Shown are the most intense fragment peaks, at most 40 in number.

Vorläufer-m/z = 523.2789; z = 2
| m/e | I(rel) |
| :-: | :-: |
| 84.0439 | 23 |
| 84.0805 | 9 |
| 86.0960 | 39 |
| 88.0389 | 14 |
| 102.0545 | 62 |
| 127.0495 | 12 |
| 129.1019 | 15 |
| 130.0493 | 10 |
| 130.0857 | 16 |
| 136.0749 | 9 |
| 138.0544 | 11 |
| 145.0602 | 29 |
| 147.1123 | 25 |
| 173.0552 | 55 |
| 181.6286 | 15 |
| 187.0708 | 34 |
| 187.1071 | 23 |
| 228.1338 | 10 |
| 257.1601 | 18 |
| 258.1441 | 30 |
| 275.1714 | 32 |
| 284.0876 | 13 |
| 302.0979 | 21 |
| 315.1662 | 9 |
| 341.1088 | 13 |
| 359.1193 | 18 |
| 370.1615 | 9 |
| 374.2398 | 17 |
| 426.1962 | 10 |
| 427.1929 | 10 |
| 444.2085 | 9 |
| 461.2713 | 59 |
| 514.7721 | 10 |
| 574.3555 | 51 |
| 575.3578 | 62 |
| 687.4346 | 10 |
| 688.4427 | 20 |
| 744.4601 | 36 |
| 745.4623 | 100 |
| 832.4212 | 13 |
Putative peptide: DGEGLLSVQK [99%]
PTMs: none
Elemental formula: C44H76N12O17
Explained intensity: 69%
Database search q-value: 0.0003
Stretches of unproven order: D1-G2
Explained peaks:
84.0439 imm. E-H2O
84.0805 imm. K-NH3
86.0960 imm. L/I
88.0389 a1
102.0545 imm. E
129.1019 y1-H2O
130.0857 y1-NH3
145.0602 a2
147.1123 y1
173.0552 b2
187.0708 int(GE)
187.1071 int(SV)
228.1338 int(VQ)
257.1601 y2-H2O
258.1441 y2-NH3
275.1714 y2
284.0876 b3-H2O
302.0979 b3
315.1662 int(SVQ)
341.1088 b4-H2O
359.1193 b4
374.2398 y3
461.2713 y4
574.3555 y5
687.4346 y6
744.4601 y7

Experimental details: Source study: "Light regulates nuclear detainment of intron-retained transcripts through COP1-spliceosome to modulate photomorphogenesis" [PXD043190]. Origin (species): Arabidopsis thaliana. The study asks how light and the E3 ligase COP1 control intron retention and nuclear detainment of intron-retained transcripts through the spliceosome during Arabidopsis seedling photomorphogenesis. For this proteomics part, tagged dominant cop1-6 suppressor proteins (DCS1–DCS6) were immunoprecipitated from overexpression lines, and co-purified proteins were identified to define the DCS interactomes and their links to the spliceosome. Sample details: genotype: DCS2 overexpression (YFP tag); treatment: immunoprecipitation bait DCS2 (YFP tag). The digesting enzyme was trypsin. The instrument in this experiment was Orbitrap Fusion; ions were fragmented by HCD.